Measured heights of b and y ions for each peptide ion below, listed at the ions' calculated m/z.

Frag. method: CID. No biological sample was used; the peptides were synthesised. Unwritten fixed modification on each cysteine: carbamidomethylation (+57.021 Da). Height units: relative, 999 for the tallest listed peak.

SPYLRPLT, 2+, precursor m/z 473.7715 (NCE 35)
185.092 | 277 (b2),
233.150 | 56 (y2),
243.655 | 1 (y4++),
300.197 | 4 (y5++),
309.174 | 10 (b5++),
330.202 | 381 (y3),
348.155 | 386 (b3),
357.700 | 65 (b6++),
381.729 | 610 (y6++),
414.242 | 412 (b7++),
430.255 | 882 (y7++),
461.239 | 225 (b4),
486.303 | 955 (y4),
599.388 | 867 (y5),
617.341 | 479 (b5),
714.393 | 42 (b6),
762.451 | 999 (y6),
827.477 | 292 (b7),
859.504 | 17 (y7)

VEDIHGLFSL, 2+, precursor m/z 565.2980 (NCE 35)
219.134 | 382 (y2),
229.118 | 172 (b2),
326.158 | 4 (b6++),
337.187 | 1 (y6++),
344.145 | 74 (b3),
366.202 | 260 (y3),
382.701 | 7 (b7++),
451.243 | 9 (y8++),
456.235 | 54 (b8++),
457.229 | 29 (b4),
479.286 | 8 (y4),
499.751 | 415 (b9++),
515.764 | 32 (y9++),
536.308 | 85 (y5),
594.288 | 155 (b5),
651.310 | 22 (b6),
673.367 | 116 (y6),
764.394 | 675 (b7),
786.451 | 63 (y7),
901.478 | 538 (y8),
911.462 | 999 (b8),
998.494 | 254 (b9),
1030.520 | 55 (y9)

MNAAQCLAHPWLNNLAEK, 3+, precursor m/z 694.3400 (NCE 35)
246.091 | 74 (b2),
276.155 | 6 (y2),
317.128 | 77 (b3),
347.193 | 2 (y3),
388.165 | 32 (b4),
401.227 | 2 (y7++),
460.277 | 6 (y4),
494.267 | 12 (y8++),
499.221 | 20 (b9++),
516.224 | 13 (b5),
542.793 | 100 (y9++),
574.320 | 6 (y5),
611.322 | 139 (y10++),
646.841 | 76 (y11++),
676.254 | 138 (b6),
688.362 | 177 (y6),
697.329 | 18 (b12++),
703.383 | 44 (y12++),
754.350 | 3 (b13++),
783.398 | 376 (y13++),
789.338 | 21 (b7),
801.446 | 13 (y7),
811.372 | 15 (b14++),
847.428 | 559 (y14++),
860.375 | 21 (b8),
867.914 | 8 (b15++),
882.946 | 366 (y15++),
903.432 | 10 (b16++),
918.465 | 999 (y16++),
967.954 | 16 (b17++),
975.486 | 350 (y17++),
987.526 | 8 (y8),
997.434 | 30 (b9),
1084.579 | 53 (y9),
1094.487 | 27 (b10),
1221.637 | 7 (y10),
1280.566 | 1 (b11),
1292.675 | 4 (y11),
1734.820 | 2 (b15)

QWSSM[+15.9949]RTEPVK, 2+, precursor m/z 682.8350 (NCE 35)
246.181 | 39 (y2),
287.166 | 99 (y5++),
315.145 | 108 (b2),
343.234 | 701 (y3),
365.216 | 15 (y6++),
402.177 | 39 (b3),
438.734 | 71 (y7++),
447.200 | 10 (b7++),
472.277 | 72 (y4),
489.209 | 42 (b4),
511.722 | 29 (b8++),
525.766 | 150 (y9++),
560.248 | 162 (b9++),
573.324 | 170 (y5),
609.782 | 454 (b10++),
618.806 | 318 (y10++),
729.425 | 60 (y6),
792.346 | 65 (b6),
876.461 | 77 (y7),
893.393 | 78 (b7),
963.493 | 87 (y8),
1022.436 | 999 (b8),
1050.525 | 414 (y9),
1119.489 | 25 (b9),
1218.557 | 252 (b10),
1236.604 | 58 (y10)

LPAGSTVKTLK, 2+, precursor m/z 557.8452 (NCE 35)
211.144 | 39 (b2),
260.197 | 11 (y2),
282.181 | 20 (b3),
339.203 | 13 (b4),
345.231 | 10 (y6++),
361.245 | 29 (y3),
377.727 | 6 (b8++),
417.258 | 17 (y8++),
426.235 | 19 (b5),
428.250 | 7 (b9++),
452.777 | 92 (y9++),
484.792 | 37 (b10++),
489.340 | 30 (y4),
501.303 | 999 (y10++),
527.282 | 16 (b6),
588.408 | 28 (y5),
626.351 | 20 (b7),
689.456 | 32 (y6),
754.446 | 38 (b8),
776.488 | 35 (y7),
833.509 | 102 (y8),
855.493 | 28 (b9),
904.546 | 203 (y9),
968.578 | 69 (b10),
1001.599 | 22 (y10)

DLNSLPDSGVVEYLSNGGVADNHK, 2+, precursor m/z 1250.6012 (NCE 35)
398.215 | 58 (y3),
430.193 | 53 (b4),
513.242 | 53 (y4),
543.277 | 52 (b5),
584.279 | 91 (y5),
637.810 | 7 (y12++),
640.330 | 20 (b6),
683.347 | 39 (y6),
702.331 | 15 (y13++),
740.369 | 56 (y7),
755.357 | 18 (b7),
797.390 | 175 (y8),
801.400 | 7 (y15++),
842.389 | 14 (b8),
873.426 | 151 (y17++),
899.411 | 20 (b9),
911.433 | 171 (y9),
930.940 | 21 (y18++),
979.466 | 999 (y19++),
998.465 | 595 (y10),
998.479 | 595 (b10),
1036.008 | 101 (y20++),
1079.524 | 176 (y21++),
1097.547 | 50 (b11),
1111.549 | 367 (y11),
1136.546 | 141 (y22++),
1177.548 | 91 (b23++),
1193.088 | 457 (y23++),
1226.590 | 57 (b12),
1274.612 | 403 (y12),
1389.653 | 41 (b13),
1403.655 | 429 (y13),
1502.723 | 472 (y14),
1502.737 | 472 (b14),
1589.769 | 20 (b15),
1601.792 | 74 (y15),
1658.813 | 145 (y16),
1703.812 | 21 (b16),
1745.845 | 332 (y17),
1760.834 | 20 (b17),
1817.855 | 13 (b18),
1860.872 | 39 (y18),
1916.924 | 18 (b19),
1957.925 | 788 (y19),
1987.961 | 14 (b20)

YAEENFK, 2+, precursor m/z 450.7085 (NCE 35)
147.113 | 15 (y1),
235.108 | 350 (b2),
294.181 | 16 (y2),
333.658 | 2 (y5++),
364.150 | 45 (b3),
369.177 | 5 (y6++),
408.224 | 41 (y3),
493.193 | 13 (b4),
537.267 | 145 (y4),
607.236 | 5 (b5),
666.309 | 999 (y5),
737.346 | 219 (y6),
754.304 | 10 (b6)

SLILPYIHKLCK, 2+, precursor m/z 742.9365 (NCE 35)
307.143 | 26 (y2),
314.207 | 270 (b3),
399.736 | 61 (y6++),
420.228 | 97 (y3),
427.292 | 121 (b4),
469.279 | 113 (b8++),
481.268 | 62 (y7++),
524.344 | 39 (b5),
529.794 | 298 (y8++),
533.326 | 36 (b9++),
548.323 | 94 (y4),
586.336 | 368 (y9++),
669.884 | 123 (b11++),
685.381 | 192 (y5),
687.408 | 89 (b6),
699.421 | 192 (y11++),
798.465 | 43 (y6),
800.492 | 71 (b7),
937.551 | 65 (b8),
961.529 | 43 (y7),
1058.582 | 999 (y8),
1065.646 | 40 (b9),
1171.666 | 104 (y9),
1178.730 | 45 (b10),
1284.750 | 34 (y10),
1338.760 | 39 (b11)

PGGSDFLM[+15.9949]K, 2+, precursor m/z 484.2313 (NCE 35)
147.113 | 35 (y1),
155.081 | 103 (b2),
212.103 | 83 (b3),
294.148 | 177 (y2),
299.135 | 60 (b4),
335.167 | 1 (y5++),
407.194 | 99 (y7++),
407.232 | 99 (y3),
414.162 | 719 (b5),
435.705 | 5 (y8++),
554.301 | 781 (y4),
561.230 | 75 (b6),
669.328 | 152 (y5),
674.314 | 166 (b7),
756.360 | 105 (y6),
813.381 | 587 (y7),
821.350 | 130 (b8),
870.403 | 999 (y8)

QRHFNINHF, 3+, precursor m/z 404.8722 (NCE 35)
143.087 | 3 (b2++),
152.076 | 3 (y2++),
166.086 | 159 (y1),
209.098 | 8 (y3++),
211.617 | 12 (b3++),
265.640 | 7 (y4++),
285.151 | 43 (b4++),
285.167 | 43 (b2),
303.145 | 17 (y2),
322.661 | 46 (y5++),
342.172 | 43 (b5++),
396.195 | 344 (y6++),
398.714 | 999 (b6++),
417.188 | 16 (y3),
422.226 | 52 (b3),
455.736 | 46 (b7++),
464.725 | 31 (y7++),
524.265 | 138 (b8++),
530.272 | 32 (y4),
542.775 | 9 (y8++),
569.294 | 5 (b4),
644.315 | 70 (y5),
683.337 | 8 (b5),
791.383 | 6 (y6),
796.421 | 2 (b6),
910.464 | 8 (b7)

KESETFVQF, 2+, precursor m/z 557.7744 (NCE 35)
166.086 | 96 (y1),
258.145 | 11 (b2),
288.137 | 2 (b5++),
294.145 | 64 (y2),
345.177 | 11 (b3),
361.671 | 4 (b6++),
393.213 | 132 (y3),
411.206 | 62 (b7++),
474.219 | 35 (b4),
475.235 | 979 (b8++),
540.282 | 999 (y4),
575.267 | 11 (b5),
641.329 | 5 (y5),
722.336 | 95 (b6),
770.372 | 3 (y6),
821.404 | 208 (b7),
857.404 | 4 (y7),
949.463 | 289 (b8)

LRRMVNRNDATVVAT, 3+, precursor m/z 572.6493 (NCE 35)
191.103 | 44 (y2),
270.192 | 18 (b2),
290.171 | 10 (y3),
389.239 | 10 (y4),
426.294 | 29 (b3),
463.777 | 127 (b7++),
473.751 | 8 (y9++),
490.287 | 21 (y5),
520.798 | 207 (b8++),
557.334 | 131 (b4),
561.324 | 201 (y6),
578.312 | 102 (b9++),
580.307 | 2 (y11++),
613.830 | 33 (b10++),
656.402 | 28 (b5),
664.354 | 26 (b11++),
676.351 | 4 (y7),
713.888 | 634 (b12++),
763.423 | 999 (b13++),
770.445 | 34 (b6),
790.394 | 325 (y8),
798.941 | 953 (b14++),
801.928 | 6 (y14++),
926.547 | 2 (b7),
946.495 | 1 (y9),
1159.607 | 1 (y11),
1290.647 | 1 (y12),
1327.701 | 2 (b11)